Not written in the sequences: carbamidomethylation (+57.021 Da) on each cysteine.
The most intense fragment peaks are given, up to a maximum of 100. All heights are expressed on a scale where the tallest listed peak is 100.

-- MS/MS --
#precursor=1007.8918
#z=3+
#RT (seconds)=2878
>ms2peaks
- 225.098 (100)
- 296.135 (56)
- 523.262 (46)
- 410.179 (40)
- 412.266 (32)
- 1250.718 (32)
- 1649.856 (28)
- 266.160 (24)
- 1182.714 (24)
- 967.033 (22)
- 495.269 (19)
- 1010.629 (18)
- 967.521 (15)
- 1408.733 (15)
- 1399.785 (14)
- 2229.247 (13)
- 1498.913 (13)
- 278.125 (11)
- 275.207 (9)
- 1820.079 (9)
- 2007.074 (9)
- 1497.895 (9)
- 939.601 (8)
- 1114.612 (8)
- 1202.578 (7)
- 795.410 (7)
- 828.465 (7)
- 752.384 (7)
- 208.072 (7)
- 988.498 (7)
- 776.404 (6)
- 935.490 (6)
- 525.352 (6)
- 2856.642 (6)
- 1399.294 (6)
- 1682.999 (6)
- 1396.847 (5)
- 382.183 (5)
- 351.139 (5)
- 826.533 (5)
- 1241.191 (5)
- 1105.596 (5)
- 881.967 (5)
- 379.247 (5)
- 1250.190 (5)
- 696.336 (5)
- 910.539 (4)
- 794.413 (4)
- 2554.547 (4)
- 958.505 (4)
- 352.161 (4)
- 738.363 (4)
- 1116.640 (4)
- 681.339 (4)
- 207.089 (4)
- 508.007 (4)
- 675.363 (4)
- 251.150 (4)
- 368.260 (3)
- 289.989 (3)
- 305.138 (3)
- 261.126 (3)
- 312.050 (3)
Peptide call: SHANIGTIGHVDHGKTTLTAAITTVLHKK, probability 0.99
Mods: none | Molecular formula: C132H221N41O40 | Error: +0.5 ppm | Cleavages seen: 17 of 28 | Observed mass: 3020.654 Da | Order taken from the database: S1-H2, G6-T7, G9-H10, V11-D12, G14-K15, T17-L18, T19-A20, I22-V25
Peak labels: y2 275.207, y3 412.266, y4 525.352, y8 939.601, y9 1010.629, y11 1182.714, y13 1396.847, y14 1497.895, y16 1682.999, y17 1820.079, y17++ 910.539, y21++ 1114.612, y24++ 1250.190, y27++ 1399.294, b2 225.098, b3 296.135, b4 410.179, b5 523.262, b7 681.339, b8 794.413, b10 988.498, b12 1202.578, y24-H2O++ 1241.191, b2-H2O 207.089, b3-H2O 278.125, b8-H2O 776.404, a4 382.183, a5 495.269, int. LH 251.150, int. HK 266.160, int. HVD 352.161, int. LHK 379.247, y27++ isotope 1399.785

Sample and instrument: Experimental condition: organism: Bacillus sp. Cleavage enzyme: trypsin.